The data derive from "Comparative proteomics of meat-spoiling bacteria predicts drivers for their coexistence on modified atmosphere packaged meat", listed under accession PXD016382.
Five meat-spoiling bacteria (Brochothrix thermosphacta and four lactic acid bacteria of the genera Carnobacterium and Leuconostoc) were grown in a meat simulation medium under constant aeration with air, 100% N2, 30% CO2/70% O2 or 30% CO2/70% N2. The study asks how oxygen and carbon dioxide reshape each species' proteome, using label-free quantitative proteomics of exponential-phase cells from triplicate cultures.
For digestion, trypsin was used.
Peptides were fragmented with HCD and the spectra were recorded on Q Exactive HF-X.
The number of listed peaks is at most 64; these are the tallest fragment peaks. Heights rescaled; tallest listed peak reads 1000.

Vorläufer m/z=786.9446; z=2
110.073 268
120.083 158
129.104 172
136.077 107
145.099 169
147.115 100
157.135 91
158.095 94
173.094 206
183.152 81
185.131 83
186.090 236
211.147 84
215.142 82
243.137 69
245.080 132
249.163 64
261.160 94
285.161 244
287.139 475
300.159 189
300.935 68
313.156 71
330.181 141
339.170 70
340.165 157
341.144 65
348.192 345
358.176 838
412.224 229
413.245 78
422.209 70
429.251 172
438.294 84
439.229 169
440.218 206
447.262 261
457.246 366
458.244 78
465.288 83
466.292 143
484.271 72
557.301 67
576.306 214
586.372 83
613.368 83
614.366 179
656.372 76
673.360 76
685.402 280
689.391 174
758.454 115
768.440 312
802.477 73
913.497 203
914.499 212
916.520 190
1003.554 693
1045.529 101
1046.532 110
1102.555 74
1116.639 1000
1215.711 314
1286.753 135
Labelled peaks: y1-H2O+ at 129.10; a2+ at 145.10; y1+ at 147.12; internal AN-CO at 158.10; b2+ at 173.09; internal AN at 186.09; internal LE-CO at 215.14; internal LE at 243.14; y2+ at 261.16; internal NAV at 285.16; b3+ at 287.14; y3-H2O+ at 330.18; b4-H2O+ at 340.17; y3+ at 348.19; b4+ at 358.18; y4-H2O+ at 429.25; b5-NH3+ at 440.22; y4+ at 447.26; b5+ at 457.25; y5+ at 576.31; y6+ at 689.39; y7+ at 802.48; y8+ at 916.52; y9+ at 1003.55; y10+ at 1116.64; y11+ at 1215.71; y12+ at 1286.75
Sequence: TANAVISNLLEVSNK - 99%
PTMs: none; Explained intensity: 62%; Cleavages seen: 13 of 14; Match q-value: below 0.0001; Order taken from the database: T1-A2